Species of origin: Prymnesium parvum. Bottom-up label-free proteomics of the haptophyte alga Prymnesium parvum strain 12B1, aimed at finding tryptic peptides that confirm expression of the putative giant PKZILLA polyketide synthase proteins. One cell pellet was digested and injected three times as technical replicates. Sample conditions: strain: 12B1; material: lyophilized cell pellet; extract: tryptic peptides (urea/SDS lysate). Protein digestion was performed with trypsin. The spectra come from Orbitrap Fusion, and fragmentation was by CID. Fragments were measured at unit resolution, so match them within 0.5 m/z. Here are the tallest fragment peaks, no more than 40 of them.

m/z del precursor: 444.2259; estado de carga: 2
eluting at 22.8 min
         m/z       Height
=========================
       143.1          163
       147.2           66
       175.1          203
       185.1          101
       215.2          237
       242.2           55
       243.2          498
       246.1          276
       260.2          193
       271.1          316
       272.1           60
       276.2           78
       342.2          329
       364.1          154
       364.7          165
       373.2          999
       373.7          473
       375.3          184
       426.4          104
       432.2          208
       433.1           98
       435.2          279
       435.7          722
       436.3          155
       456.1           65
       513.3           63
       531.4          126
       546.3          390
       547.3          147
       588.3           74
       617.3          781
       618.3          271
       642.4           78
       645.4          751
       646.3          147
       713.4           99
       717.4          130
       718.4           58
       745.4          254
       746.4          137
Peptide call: AAQANWAR
Confidence: confident, 99%
Chemical formula: C38H58N14O11 | Error: -4.2 ppm | Explained intensity: 61% | Residues whose order the peaks leave open: none
Assignments: y1 175.1, y2 246.1, y3 432.2, y4 546.3, y5 617.3, y6 745.4, y6^2 373.2, b2 143.1, b3 271.1, b4 342.2, b5 456.1, b6 642.4, b7 713.4, a3 243.2, prec-18^2 435.7, y4+i 547.3, y5+i 618.3, y6+i 746.4